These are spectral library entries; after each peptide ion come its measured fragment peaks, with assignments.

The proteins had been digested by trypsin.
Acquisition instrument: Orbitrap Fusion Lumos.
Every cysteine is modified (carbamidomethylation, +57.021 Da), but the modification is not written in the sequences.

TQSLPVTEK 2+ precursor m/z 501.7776
101.071,2 immonium Q
102.055,1 immonium E
119.081,43
129.102,5 y1-18
130.086,3 y1-17
136.076,1
147.113,7 y1
169.060,1
169.133,4 PV-28 internal
178.050,2
186.087,1
195.076,18
197.128,5 PV internal
198.087,1
201.123,1 SL internal
202.118,5 a2
212.102,6 b2-18
213.086,3 b2-17
230.113,35 b2
231.095,2
258.144,4 y2-18
266.150,1
276.155,4 y2
280.164,3 SLP-18 internal
282.106,4
288.202,1
298.175,10 SLP internal
299.134,10 b3-18
300.120,2 b3-17
311.170,1
317.145,10 b3
324.154,2
359.190,1 y3-18
377.203,25 y3
383.189,1
384.222,2
385.208,1
395.191,1
399.224,1
409.206,4
412.218,3 b4-18
427.217,10 PVTE internal
433.243,1
445.226,2
462.249,2
476.267,4 y4
480.283,2
484.264,2
498.292,1
555.310,7 y5-18
573.323,100 y5
581.330,1
609.326,2 b6-17
686.408,15 y6
755.423,3 y7-18
773.439,85 y7
866.453,1
883.485,13 y8-18
884.471,12 y8-17
901.498,2 y8
924.467,12
984.539,3
P(correct): 0.99

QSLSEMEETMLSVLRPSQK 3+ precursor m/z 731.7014
101.071,8 a1
102.055,11 immonium E
104.053,19 immonium M
130.086,8 y1-17
136.562,9
147.112,9 y1
171.076,17
173.129,15 SL-28 internal
178.192,22
199.071,22 b2-17
201.124,11 SL internal
216.097,17 b2
217.081,38 SE internal
233.098,11 TM internal
258.144,12 y2-17
294.149,15
311.172,18 b3-18
333.059,12
342.131,14
381.176,18
459.258,20 y4
506.296,43
510.218,15
514.321,15 y9(2+)
527.240,17 b5-18
615.357,17 y5
695.383,22
728.444,42 y6
759.906,20
827.511,21 y7
897.516,19 y8-17
914.539,100 y8
915.553,49
924.443,17 y16-17(2+)
932.971,15 y16(2+)
1017.409,14 b9-18
1027.631,59 y9
1034.002,18
1158.654,27 y10
P(correct): 0.99

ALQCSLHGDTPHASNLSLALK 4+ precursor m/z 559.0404
101.071,6 immonium Q
110.071,10 immonium H
129.102,7 y1-18
130.086,6 y1-17
147.113,10 y1
157.133,46 a2
171.114,3
185.128,9 b2
260.197,8 y2
331.235,5 y3
419.240,8
444.318,3 y4
489.220,3
503.218,4
524.235,3
531.268,8
544.740,3
581.249,3
594.254,3
641.662,6
672.005,4
683.673,12 y19(3+)
695.810,4
699.318,11
719.376,4
730.325,3
780.314,3
780.914,11 y15(2+)
781.426,6
785.850,5
786.339,7
794.363,4
831.406,11
842.377,3
845.513,16 y8
878.371,4
880.976,3 y17(2+)
881.979,4
886.414,5 b17-18(2+)
886.901,7 b17-17(2+)
916.548,20 y9
930.473,13
1053.607,8 y10
1053.625,3
1081.551,4 y20(2+)
1099.533,10
1105.480,5
1116.575,24
1150.661,6 y11
1388.578,6
1391.595,6
1423.762,14 y14
1501.673,6
1560.814,5 y15
1572.697,5 b15-17
1575.721,5
1588.702,12
1700.773,7
1761.949,5
1920.954,23 y18
1920.975,6
2014.990,11
2031.996,100 y19-17
2050.033,8
P(correct): 0.99

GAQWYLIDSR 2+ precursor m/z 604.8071
101.071,57 a2
101.078,3
110.071,2
120.080,3
129.055,2
129.066,22 b2
130.064,2
136.076,12 immonium Y
146.092,7
158.091,2 y1-17
159.091,9 immonium W
175.118,7 y1
183.077,1
199.179,2
200.102,3 AQ internal
229.129,4 a3
244.138,2 y2-18
244.166,2
245.124,2 y2-17
247.108,2
249.159,2 YL-28 internal
257.124,23 b3
262.150,86 y2
269.140,4
270.122,6
277.153,3 YL internal
287.149,6 QW-28 internal
297.134,5
298.118,3
315.145,5 QW internal
322.154,4 WY-28 internal
350.148,5 WY internal
360.153,3 y3-17
375.166,5
377.177,20 y3
398.180,4
404.139,2
415.208,4 a4
433.185,2
443.202,8 b4
460.196,2
461.181,12
463.232,2 WYL internal
473.237,2 y4-17
478.209,2 QWY internal
490.260,24 y4
518.204,2
533.264,2
560.272,1
568.300,1
573.284,2
595.795,2 precursor-18(2+)
596.306,2
674.325,2
766.407,100 y6
801.387,4
864.163,1
935.462,2 y7-17
952.485,97 y7
1062.535,18 y8-18
1063.522,12 y8-17
1080.548,5 y8
P(correct): 0.99